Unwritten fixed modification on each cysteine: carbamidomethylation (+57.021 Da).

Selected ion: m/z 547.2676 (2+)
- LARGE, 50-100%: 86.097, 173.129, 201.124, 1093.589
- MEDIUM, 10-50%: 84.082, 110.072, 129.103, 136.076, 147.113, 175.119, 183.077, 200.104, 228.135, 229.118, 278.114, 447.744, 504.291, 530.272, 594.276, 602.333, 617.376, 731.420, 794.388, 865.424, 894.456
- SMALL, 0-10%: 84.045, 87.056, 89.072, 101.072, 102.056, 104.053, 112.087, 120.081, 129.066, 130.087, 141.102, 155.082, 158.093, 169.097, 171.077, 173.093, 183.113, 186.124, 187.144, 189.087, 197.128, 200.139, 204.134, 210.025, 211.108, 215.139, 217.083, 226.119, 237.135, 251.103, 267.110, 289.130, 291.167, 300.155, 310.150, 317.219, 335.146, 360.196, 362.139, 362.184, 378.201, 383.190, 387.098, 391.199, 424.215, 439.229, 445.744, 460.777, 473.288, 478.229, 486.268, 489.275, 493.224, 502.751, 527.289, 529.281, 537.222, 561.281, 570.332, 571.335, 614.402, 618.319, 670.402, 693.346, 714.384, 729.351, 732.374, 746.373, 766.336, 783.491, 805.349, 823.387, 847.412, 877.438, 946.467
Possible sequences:
1. DIATVTDSSGK	99%
PTMs: none; Precursor mass error: -8.4 ppm; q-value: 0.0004; Protein's organism: Sordaria macrospora; Measured neutral mass: 1092.521 Da; Order not shown by the fragments: D1-I2
Interpreted peaks: {"84.082": "Imm-K-NH3", "86.097": "Imm-L/I", "129.103": "y1-H2O+", "130.087": "y1-NH3+", "147.113": "y1+", "186.124": "y2-H2O+", "201.124": "a2+", "204.134": "y2+", "211.108": "b2-H2O+", "229.118": "b2+", "289.130": "y6-NH3++", "291.167": "y3+", "300.155": "b3+", "378.201": "y4+", "383.190": "b4-H2O+", "424.215": "y9-H2O++", "493.224": "y5+", "594.276": "y6+", "693.346": "y7+", "794.388": "y8+", "847.412": "y9-H2O+", "865.424": "y9+"}

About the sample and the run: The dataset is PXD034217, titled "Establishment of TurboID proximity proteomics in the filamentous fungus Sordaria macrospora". Organism of origin: Sordaria macrospora. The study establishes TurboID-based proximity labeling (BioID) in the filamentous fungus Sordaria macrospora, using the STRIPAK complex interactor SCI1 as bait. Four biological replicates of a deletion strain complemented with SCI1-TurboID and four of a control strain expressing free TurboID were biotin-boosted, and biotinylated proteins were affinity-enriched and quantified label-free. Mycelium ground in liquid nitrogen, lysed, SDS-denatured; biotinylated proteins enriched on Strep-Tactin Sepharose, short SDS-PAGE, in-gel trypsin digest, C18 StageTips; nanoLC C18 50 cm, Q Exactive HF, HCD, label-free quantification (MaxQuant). Proteins were digested with trypsin. Measurements were performed with Q Exactive HF as the instrument. These are deconvoluted peaks, so an ion of higher charge, the precursor included, can appear at its 1+ m/z.